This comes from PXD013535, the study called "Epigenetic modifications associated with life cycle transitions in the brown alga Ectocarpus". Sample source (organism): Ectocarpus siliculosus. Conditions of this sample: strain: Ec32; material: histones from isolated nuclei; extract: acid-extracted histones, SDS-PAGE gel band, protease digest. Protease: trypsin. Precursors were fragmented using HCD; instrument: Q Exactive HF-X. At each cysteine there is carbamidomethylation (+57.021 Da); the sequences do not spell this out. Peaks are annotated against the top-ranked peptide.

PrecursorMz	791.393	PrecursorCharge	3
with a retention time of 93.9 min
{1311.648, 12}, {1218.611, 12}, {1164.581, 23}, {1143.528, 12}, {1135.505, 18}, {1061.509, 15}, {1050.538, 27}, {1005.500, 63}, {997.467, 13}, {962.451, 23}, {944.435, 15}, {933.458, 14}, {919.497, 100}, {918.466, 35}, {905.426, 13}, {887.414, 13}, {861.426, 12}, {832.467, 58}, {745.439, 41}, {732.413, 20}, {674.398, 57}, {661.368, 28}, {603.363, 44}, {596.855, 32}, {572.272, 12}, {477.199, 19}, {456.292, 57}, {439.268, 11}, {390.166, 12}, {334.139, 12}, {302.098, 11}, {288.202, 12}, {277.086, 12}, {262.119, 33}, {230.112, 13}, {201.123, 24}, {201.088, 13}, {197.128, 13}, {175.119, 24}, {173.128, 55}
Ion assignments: 175.119 y1 | 288.202 y2 | 456.292 y4 | 603.363 y5 | 674.398 y6 | 745.439 y7 | 832.467 y8 | 919.497 y9 | 1050.538 y10 | 1164.581 y11 | 1311.648 y12 | 201.123 b2 | 477.199 b4 | 905.426 b8 | 962.451 b9 | 1061.509 b10 | 439.268 y4-NH3 | 572.272 b5-H2O | 887.414 b8-H2O | 944.435 b9-H2O | 173.128 a2 | 230.112 internal SAA | 262.119 internal FN | 277.086 internal M[Oxidation]E | 390.166 internal M[Oxidation]EI
Candidates:
#1 TVM[Oxidation]EIDTVGVFNMSSAAFPALR, 0.99
Molecular formula: C104H166N26O33S2; Calculated mass: 2371.1552 Da; Cleavages seen: 15 of 21; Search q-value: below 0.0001; Source protein: 2,4-dienoyl-CoA reductase [(3E)-enoyl-CoA-producing] (DECR, D8LGG4); Protein positions: 120-141; Observed mass: 2371.157 Da; Residues whose order the peaks leave open: T1-V2, M3-E4, I5-V8, P19-A20